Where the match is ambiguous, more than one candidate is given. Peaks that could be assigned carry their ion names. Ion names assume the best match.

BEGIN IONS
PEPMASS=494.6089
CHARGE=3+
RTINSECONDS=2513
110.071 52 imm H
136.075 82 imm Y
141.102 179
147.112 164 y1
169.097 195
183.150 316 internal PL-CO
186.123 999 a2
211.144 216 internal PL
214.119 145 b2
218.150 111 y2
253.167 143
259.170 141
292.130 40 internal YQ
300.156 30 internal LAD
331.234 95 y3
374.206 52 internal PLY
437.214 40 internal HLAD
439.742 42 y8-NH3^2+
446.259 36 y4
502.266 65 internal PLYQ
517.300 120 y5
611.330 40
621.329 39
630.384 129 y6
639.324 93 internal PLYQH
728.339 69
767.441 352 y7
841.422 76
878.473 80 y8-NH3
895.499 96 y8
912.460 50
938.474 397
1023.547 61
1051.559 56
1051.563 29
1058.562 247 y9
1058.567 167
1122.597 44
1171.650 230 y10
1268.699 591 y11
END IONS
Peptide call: NVPLYQHLADLAK
How sure: 99%
Error: +0.7 ppm; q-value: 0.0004; Observed mass: 1480.805 Da

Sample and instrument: Digestion protease: trypsin.